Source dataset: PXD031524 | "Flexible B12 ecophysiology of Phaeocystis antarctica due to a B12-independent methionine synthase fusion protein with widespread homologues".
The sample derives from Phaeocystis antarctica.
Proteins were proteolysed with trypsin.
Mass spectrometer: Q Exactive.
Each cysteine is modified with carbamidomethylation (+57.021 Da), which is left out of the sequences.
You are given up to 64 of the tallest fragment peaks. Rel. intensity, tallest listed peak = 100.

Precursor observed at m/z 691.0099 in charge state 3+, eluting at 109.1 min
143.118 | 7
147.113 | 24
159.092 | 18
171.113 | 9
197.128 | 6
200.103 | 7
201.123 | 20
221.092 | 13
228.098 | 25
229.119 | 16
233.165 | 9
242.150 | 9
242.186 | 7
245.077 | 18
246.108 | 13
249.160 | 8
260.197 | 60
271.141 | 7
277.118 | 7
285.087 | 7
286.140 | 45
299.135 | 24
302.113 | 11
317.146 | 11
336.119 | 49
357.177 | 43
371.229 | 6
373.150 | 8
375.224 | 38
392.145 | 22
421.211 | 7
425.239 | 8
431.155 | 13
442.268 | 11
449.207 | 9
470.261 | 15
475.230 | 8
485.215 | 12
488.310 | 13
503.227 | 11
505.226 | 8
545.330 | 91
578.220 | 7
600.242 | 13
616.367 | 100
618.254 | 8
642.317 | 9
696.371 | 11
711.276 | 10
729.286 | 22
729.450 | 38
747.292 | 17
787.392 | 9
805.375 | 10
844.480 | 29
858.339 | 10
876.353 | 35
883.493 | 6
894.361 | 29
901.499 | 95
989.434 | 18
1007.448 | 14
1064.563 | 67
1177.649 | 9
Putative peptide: SGTAWDEFIYGDLAGLDLK 99%
Elemental formula: C95H139N21O31; Error: +6.4 ppm; Matched intensity: 88%; Source protein: Flavodoxin-like domain-containing protein (PANT1444_LOCUS19329, A0A6T7TZC0); Position in protein: 95-113; Stretches of unproven order: S1-T3
Explained peaks:
- 143.12: int(GL-CO)
- 147.11: y1
- 159.09: imm(W)
- 171.11: int(GL)
- 201.12: int(DL-CO)
- 221.09: int(YG)
- 228.10: b3-H2O
- 229.12: int(DL)
- 242.15: int(LAG)
- 242.19: y2-H2O
- 245.08: int(DE)
- 246.11: b3
- 260.20: y2
- 277.12: int(EF)
- 286.14: int(GDL)
- 299.14: b4-H2O
- 302.11: int(WD)
- 317.15: b4
- 336.12: int(YGD)
- 357.18: int(GDLA)
- 373.15: int(AWD)
- 375.22: y3
- 392.15: int(DEF)
- 431.16: int(WDE)
- 449.21: int(IYGD)
- 475.23: a5
- 485.22: b5-H2O
- 488.31: y4
- 503.23: b5
- 505.23: int(DEFI)
- 545.33: y5
- 600.24: b6-H2O
- 616.37: y6
- 618.25: b6
- 729.29: b7-H2O
- 729.45: y7
- 747.29: b7
- 844.48: y8
- 876.35: b8-H2O
- 883.49: y9-H2O
- 894.36: b8
- 901.50: y9
- 989.43: b9-H2O
- 1007.45: b9
- 1064.56: y10
- 1177.65: y11